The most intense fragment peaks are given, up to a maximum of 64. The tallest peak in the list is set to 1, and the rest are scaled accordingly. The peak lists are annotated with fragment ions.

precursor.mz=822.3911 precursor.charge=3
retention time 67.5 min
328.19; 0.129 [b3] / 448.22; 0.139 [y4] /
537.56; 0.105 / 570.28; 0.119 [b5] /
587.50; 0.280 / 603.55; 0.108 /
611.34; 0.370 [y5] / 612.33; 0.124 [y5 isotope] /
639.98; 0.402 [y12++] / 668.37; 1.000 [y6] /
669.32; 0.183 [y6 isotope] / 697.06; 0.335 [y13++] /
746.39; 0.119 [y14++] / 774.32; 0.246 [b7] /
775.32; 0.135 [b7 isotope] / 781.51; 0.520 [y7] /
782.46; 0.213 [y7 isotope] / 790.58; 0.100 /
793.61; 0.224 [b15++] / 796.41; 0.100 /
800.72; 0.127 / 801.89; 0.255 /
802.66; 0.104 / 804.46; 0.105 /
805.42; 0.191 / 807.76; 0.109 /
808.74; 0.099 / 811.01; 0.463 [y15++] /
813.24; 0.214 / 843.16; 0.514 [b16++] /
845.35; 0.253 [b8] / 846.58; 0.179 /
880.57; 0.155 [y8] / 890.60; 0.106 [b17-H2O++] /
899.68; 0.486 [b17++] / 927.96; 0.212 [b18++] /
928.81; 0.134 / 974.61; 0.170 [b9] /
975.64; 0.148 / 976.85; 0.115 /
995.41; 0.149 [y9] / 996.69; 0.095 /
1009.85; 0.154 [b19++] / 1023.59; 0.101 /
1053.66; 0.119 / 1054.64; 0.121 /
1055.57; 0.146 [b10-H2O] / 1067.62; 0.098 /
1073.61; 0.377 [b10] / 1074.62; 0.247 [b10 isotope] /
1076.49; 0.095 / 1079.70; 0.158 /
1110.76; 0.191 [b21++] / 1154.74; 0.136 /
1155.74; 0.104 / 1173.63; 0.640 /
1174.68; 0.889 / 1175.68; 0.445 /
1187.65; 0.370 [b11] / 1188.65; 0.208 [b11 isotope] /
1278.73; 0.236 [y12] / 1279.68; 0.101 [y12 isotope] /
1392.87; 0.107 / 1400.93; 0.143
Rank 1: QAQELGFAEVNPDADVLGYDSAR (confidence 0.98)
Modified residues: none
Elemental formula: C106H161N29O39
Backbone bonds with an ion: 14 of 22
Neutral mass: 2464.151 Da

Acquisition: The sample was obtained from Clostridioides difficile 630. Proteolytic enzyme: trypsin. Instrument and fragmentation method: LTQ Orbitrap Velos, CID. Fragment m/z values are accurate only to about 0.5.